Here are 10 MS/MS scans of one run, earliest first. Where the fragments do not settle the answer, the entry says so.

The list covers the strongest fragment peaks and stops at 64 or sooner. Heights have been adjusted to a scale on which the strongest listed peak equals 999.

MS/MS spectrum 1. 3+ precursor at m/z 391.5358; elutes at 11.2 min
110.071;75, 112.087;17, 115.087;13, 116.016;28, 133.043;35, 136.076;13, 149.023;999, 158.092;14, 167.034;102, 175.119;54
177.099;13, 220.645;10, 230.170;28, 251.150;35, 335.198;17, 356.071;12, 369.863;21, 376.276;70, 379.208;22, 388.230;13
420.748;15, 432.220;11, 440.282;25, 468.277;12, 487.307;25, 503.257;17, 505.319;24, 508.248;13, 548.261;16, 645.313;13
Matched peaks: 110.071 [immonium H] | 376.276 [y1] | 251.150 [b2] | 133.043 [immonium C(cam)] | 230.170 [cleaved tag] | 487.307 [y2-H2O] | 505.319 [y2] | 379.208 [b3] | 508.248 [b4]
Candidates:
  LHQEC[+57.0215]EK[+229.1629], very likely, 85%
Mods: carbamidomethylation on C5 and a TMT 6/10/11-plex tag on K7; Bond coverage: 5 of 6; Organism: Mus musculus

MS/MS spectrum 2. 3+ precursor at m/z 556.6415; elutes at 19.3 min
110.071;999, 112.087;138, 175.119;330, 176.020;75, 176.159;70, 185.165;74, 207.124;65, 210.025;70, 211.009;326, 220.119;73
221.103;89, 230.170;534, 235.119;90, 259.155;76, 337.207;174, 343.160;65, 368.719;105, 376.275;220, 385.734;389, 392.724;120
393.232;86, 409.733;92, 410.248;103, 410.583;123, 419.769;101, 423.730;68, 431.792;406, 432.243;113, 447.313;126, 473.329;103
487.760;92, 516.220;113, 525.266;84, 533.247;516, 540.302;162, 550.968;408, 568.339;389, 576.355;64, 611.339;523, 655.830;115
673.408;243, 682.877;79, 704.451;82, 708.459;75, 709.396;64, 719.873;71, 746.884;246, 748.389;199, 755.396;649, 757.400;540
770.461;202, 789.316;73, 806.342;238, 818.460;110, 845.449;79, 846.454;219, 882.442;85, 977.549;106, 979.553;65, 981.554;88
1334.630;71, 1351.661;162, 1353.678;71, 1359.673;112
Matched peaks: 230.170 [cleaved tag] | 533.247 [b4] | 550.968 [p-NH3+++] | 431.792 [y3++] | 568.339 [y6++] | 806.342 [b7] | 376.275 [y1] | 112.087 [immonium R-NH3] | 516.220 [b4-NH3] | 682.877 [y8++] | 789.316 [b7-NH3]
Candidates:
  RFNDGTDEK[+229.1629]K[+229.1629], toss-up, 50%

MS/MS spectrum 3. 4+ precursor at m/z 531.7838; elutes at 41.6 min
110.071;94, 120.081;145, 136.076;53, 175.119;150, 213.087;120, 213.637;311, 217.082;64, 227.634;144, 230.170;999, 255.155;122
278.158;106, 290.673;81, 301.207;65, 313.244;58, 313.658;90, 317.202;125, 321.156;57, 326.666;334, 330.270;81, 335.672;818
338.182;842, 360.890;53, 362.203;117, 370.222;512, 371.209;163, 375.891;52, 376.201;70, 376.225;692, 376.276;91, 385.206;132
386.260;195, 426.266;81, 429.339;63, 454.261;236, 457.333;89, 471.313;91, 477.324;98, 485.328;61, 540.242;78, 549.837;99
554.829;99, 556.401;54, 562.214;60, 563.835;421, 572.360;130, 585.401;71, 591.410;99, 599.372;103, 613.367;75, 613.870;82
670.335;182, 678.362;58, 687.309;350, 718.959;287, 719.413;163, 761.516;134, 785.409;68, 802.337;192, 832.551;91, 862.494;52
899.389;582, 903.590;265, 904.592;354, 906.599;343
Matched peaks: 230.170 [cleaved tag] | 338.182 [y2] | 335.672 [b4++] | 376.225 [b6+++] | 899.389 [y7] | 563.835 [b6++] | 687.309 [y5] | 326.666 [b4-H2O++] | 454.261 [b2] | 802.337 [y6] | 670.335 [b4] | 719.413 [b9++] | 175.119 [y1] | 120.081 [immonium F] | 227.634 [b2++] | 385.206 [b5++] | 572.360 [int DVK[+229.1629]] | 317.202 [b1] | 213.087 [int PD] | 278.158 [b3++] | 554.829 [b6-H2O++] | 110.071 [immonium H] | 457.333 [int VK[+229.1629]] | 613.870 [b7++ M+1] | 426.266 [a2] | 540.242 [y4] | 613.367 [b7++] | 376.201 [b5-H2O++] | 785.409 [y11++] | 217.082 [int TD] | 429.339 [int VK[+229.1629]-CO] | 562.214 [int PDFSD] | 678.362 [y9++] | 321.156 [y2-NH3] | 556.401 [int VK[+229.1629]V] | 136.076 [immonium Y]
Candidates:
  [+229.1629]-SHTDVK[+229.1629]VPDFSDYR, near certain, 99%
Mods: a TMT 6/10/11-plex tag on the N-terminus and a TMT 6/10/11-plex tag on K6; Bond coverage: 12 of 13; Organism: Mus musculus

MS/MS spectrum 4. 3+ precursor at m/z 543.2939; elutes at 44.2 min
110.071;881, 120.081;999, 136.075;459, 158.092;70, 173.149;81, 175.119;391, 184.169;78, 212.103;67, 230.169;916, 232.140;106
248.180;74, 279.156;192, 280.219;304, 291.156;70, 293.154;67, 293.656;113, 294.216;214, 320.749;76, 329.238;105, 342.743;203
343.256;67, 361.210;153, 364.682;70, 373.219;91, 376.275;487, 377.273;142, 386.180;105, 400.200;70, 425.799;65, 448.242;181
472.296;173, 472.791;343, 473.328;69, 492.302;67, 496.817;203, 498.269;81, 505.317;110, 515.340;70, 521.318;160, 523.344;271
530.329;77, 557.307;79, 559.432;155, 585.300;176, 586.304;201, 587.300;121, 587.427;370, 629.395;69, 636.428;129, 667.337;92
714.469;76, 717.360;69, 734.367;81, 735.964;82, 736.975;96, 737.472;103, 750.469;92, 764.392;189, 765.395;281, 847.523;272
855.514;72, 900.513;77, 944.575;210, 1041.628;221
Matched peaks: 230.169 [cleaved tag] | 110.071 [immonium H] | 175.119 [y1] | 361.210 [b1] | 498.269 [b2] | 900.513 [y8] | 530.329 [y4] | 291.156 [b3-H2O++] | 364.682 [b4++] | 400.200 [b5++] | 158.092 [y1-NH3] | 629.395 [y5]
Candidates:
  [+229.1629]-MHTEAAEVLLER, very likely, 85%
Mods: a TMT 6/10/11-plex tag on the N-terminus; Bond coverage: 7 of 11; Organism: Mus musculus

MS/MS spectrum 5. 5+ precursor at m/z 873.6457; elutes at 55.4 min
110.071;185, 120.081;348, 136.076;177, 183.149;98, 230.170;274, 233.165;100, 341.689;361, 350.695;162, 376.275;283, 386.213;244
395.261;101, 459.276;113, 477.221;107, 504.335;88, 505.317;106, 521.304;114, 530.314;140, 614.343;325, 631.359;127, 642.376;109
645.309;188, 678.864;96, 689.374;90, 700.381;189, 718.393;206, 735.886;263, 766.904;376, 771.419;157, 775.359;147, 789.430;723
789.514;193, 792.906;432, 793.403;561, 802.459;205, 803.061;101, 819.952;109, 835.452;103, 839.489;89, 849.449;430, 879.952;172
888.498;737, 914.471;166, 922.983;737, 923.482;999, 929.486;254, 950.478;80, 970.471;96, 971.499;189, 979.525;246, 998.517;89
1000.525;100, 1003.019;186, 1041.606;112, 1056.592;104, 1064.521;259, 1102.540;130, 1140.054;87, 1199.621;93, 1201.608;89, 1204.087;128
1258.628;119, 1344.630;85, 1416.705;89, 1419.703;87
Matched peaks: 923.482 [y13++ M+1] | 922.983 [y13++] | 888.498 [b8] | 789.430 [b7] | 793.403 [y11++ M+1] | 792.906 [y11++] | 849.449 [y12++] | 766.904 [b14++] | 120.081 [immonium F] | 614.343 [y8++] | 376.275 [y1] | 230.170 [cleaved tag] | 735.886 [y10++] | 929.486 [b17++] | 979.525 [y14++] | 718.393 [b6] | 789.514 [y5] | 700.381 [b6-H2O] | 645.309 [int PAPNHQ] | 1003.019 [b18++] | 110.071 [immonium H] | 879.952 [b16++] | 914.471 [y13-NH3++] | 771.419 [b7-H2O] | 530.314 [b4] | 1204.087 [b21++] | 631.359 [b5] | 521.304 [y7++] | 459.276 [b3] | 1041.606 [y7] | 477.221 [int PNHQ] | 1056.592 [b10] | 395.261 [y5++] | 678.864 [y9++] | 1416.705 [y21++] | 1140.054 [b20++]
Candidates:
  [+229.1629]-SAAATSAVPAPNHQPEVFC[+57.0215]NQIFINNEWHDAVSRK[+229.1629], near certain, 99%
Mods: a TMT 6/10/11-plex tag on the N-terminus, carbamidomethylation on C19 and a TMT 6/10/11-plex tag on K35; Bond coverage: 22 of 34; Organism: Mus musculus

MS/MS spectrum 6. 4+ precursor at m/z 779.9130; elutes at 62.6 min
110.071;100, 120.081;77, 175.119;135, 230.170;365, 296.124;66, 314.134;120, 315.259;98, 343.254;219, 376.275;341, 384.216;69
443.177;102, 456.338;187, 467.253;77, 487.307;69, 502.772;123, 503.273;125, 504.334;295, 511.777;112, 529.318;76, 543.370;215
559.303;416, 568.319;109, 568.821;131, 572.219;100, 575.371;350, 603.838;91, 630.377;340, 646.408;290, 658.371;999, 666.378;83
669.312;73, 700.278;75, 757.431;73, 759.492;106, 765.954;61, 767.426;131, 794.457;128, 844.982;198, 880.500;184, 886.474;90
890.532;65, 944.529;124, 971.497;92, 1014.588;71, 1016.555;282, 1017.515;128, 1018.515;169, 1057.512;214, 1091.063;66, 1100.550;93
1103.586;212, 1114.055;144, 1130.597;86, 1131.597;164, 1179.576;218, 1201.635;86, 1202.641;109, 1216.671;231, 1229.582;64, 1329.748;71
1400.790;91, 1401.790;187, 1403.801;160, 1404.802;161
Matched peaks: 658.371 [b6] | 559.303 [b5] | 230.170 [cleaved tag] | 575.371 [y3] | 376.275 [y1] | 630.377 [a6] | 504.334 [y2] | 646.408 [y4] | 1179.576 [b21++] | 1057.512 [b19++] | 844.982 [y13++] | 880.500 [y14++] | 1114.055 [b20++] | 794.457 [y12++] | 944.529 [y15++] | 314.134 [int PTD] | 759.492 [y5] | 443.177 [int PTDE] | 572.219 [int PTDEE] | 1100.550 [b10] | 971.497 [b9] | 700.278 [int PTDEEQ] | 757.431 [y11-NH3++] | 487.307 [y2-NH3] | 296.124 [int PTD-H2O] | 890.532 [y6] | 1229.582 [b11] | 765.954 [y11++]
Candidates:
  [+229.1629]-ASGGGVPTDEEQATGLEREIMIAAQK[+229.1629], near certain, 99%
Mods: a TMT 6/10/11-plex tag on the N-terminus and a TMT 6/10/11-plex tag on K26; Bond coverage: 16 of 25

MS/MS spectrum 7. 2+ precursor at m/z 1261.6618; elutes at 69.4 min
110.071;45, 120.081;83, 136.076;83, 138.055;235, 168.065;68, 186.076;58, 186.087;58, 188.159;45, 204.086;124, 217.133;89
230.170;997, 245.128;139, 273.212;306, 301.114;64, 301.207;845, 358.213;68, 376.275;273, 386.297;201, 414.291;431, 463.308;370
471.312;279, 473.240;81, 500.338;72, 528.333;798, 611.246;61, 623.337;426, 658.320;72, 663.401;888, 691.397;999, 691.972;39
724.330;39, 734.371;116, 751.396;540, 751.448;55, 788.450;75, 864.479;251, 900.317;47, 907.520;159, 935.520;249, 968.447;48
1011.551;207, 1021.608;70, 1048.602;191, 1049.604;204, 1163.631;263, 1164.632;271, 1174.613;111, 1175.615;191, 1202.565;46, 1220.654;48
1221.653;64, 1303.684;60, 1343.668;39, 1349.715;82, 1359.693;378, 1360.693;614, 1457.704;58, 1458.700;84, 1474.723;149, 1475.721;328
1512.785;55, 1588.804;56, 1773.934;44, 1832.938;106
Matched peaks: 691.397 [b5] | 230.170 [cleaved tag] | 663.401 [a5] | 301.207 [b1] | 528.333 [b4] | 1360.693 [y9 M+1] | 751.396 [y4] | 414.291 [b2] | 623.337 [y3] | 1359.693 [y9] | 463.308 [y2] | 273.212 [a1] | 471.312 [b3] | 376.275 [y1] | 1164.632 [b9 M+1] | 1163.631 [b9] | 864.479 [y5] | 935.520 [b7] | 1011.551 [y6] | 1049.604 [b8 M+1] | 386.297 [a2] | 1048.602 [b8] | 907.520 [a7] | 1474.723 [y10] | 245.128 [int PF] | 734.371 [y4-NH3] | 1174.613 [y7] | 217.133 [int PF-CO] | 1458.700 [y10-NH3 M+1] | 136.076 [immonium Y] | 120.081 [immonium F] | 473.240 [int PFLN[+0.9840]] | 788.450 [b6] | 658.320 [int PFLN[+0.9840]GQ] | 500.338 [a4] | 358.213 [int PFL] | 1221.653 [b10 M+1] | 301.114 [int N[+0.9840]GQ] | 186.087 [int GQ] | 1457.704 [y10-NH3] | 1220.654 [b10]
Candidates:
  [+229.1629]-AIGGYPFLN[+0.9840]GQYFIQC[+57.0215]SK[+229.1629], near certain, 99%
Mods: a TMT 6/10/11-plex tag on the N-terminus, deamidation on N9, carbamidomethylation on C16 and a TMT 6/10/11-plex tag on K18; Bond coverage: 17 of 17; Organism: Mus musculus

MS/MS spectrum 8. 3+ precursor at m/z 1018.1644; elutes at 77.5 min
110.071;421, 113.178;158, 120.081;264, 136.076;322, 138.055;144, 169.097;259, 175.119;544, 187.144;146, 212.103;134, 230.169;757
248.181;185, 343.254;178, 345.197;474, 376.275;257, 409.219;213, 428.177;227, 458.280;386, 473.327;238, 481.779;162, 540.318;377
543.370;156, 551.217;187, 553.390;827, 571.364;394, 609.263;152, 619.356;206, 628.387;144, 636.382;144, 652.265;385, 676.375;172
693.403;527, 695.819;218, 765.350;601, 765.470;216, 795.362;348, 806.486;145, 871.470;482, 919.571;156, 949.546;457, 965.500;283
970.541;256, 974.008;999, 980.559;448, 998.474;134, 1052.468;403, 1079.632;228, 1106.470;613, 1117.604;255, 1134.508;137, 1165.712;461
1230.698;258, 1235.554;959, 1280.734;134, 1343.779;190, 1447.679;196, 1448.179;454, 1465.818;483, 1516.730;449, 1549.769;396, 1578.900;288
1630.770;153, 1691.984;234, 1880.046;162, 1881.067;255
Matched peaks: none
Candidates: unassigned

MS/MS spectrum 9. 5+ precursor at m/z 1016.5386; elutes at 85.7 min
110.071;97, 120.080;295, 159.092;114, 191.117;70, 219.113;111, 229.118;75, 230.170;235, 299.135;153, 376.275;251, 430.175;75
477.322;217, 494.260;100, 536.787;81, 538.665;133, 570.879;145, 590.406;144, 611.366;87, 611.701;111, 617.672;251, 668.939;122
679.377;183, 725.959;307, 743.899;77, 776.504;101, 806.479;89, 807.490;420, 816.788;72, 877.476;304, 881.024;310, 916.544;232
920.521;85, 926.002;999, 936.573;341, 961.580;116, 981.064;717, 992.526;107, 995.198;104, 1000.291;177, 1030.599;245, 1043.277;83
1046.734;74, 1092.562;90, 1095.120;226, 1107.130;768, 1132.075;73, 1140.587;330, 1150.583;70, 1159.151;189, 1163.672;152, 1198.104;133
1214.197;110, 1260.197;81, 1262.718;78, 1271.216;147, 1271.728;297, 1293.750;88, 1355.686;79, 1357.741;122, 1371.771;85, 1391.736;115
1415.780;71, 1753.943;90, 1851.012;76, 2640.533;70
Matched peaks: 926.002 [y15++] | 981.064 [b13++] | 807.490 [b10++] | 1140.587 [y19++] | 881.024 [b11++] | 725.959 [b9++] | 877.476 [y14++] | 120.080 [immonium F] | 617.672 [y15+++] | 1030.599 [b14++] | 230.170 [cleaved tag] | 916.544 [b12++] | 1095.120 [b15++] | 1159.151 [b16++] | 679.377 [y10++] | 299.135 [int PSN] | 570.879 [b6++] | 1198.104 [y20++] | 1357.741 [y10] | 668.939 [b8++] | 961.580 [y6] | 219.113 [int FA] | 494.260 [int PPGIE] | 1753.943 [y14] | 743.899 [y11++] | 1851.012 [y15] | 430.175 [int PSNM] | 229.118 [int EV] | 1132.075 [y19-NH3++] | 191.117 [int FA-CO]
Candidates:
  [+229.1629]-LVLNK[+229.1629]NPVNYFAEVEQM[+15.9949]AFDPSNMPPGIEPSPDK[+229.1629]MLQGR selected as M+2, very likely, 85%
Mods: a TMT 6/10/11-plex tag on the N-terminus, a TMT 6/10/11-plex tag on K5, oxidation on M17 and a TMT 6/10/11-plex tag on K34; Bond coverage: 17 of 38; Organism: Mus musculus

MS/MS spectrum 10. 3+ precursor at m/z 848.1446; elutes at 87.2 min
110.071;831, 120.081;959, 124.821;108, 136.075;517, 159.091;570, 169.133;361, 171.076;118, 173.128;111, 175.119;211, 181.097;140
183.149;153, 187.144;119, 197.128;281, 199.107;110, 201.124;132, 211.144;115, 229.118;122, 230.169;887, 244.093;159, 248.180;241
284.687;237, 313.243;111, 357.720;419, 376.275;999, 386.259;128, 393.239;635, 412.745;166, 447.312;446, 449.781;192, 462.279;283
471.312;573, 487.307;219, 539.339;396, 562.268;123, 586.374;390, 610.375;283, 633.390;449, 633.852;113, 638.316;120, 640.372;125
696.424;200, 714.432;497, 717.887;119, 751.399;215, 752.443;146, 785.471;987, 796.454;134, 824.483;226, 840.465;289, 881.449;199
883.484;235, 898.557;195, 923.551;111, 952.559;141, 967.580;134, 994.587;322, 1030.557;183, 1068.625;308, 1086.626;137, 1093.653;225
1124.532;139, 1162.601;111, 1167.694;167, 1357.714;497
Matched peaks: 376.275 [y1] | 785.471 [b6] | 120.081 [immonium F] | 230.169 [cleaved tag] | 159.091 [immonium W] | 136.075 [immonium Y] | 714.432 [b5] | 1357.714 [y9] | 633.390 [y3] | 447.312 [y2] | 586.374 [b4] | 169.133 [int VP-CO] | 1068.625 [b9-H2O] | 197.128 [int VP] | 883.484 [y5] | 487.307 [b3] | 696.424 [b5-H2O] | 898.557 [b7] | 1030.557 [y6] | 1167.694 [b10-H2O] | 1086.626 [b9] | 796.454 [y4] | 967.580 [b8-H2O] | 201.124 [int VT] | 386.259 [b2] | 562.268 [int PVMFS] | 173.128 [int VT-CO]
Candidates:
  [+229.1629]-GVTVQALSTVPVMFSYWAK[+229.1629], near certain, 99%
Mods: a TMT 6/10/11-plex tag on the N-terminus and a TMT 6/10/11-plex tag on K19; Bond coverage: 14 of 18; Organism: Mus musculus

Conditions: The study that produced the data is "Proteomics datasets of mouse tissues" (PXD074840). This sample is of Mus musculus origin. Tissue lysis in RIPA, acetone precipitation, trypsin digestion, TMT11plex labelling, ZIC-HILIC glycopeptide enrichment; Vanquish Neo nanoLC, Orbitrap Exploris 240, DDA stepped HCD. Sample conditions: strain: C57BL/6N; sex: male and female mixed in TMT set. For digestion, trypsin was used. Spectra from Orbitrap Exploris 240, fragmentation method HCD.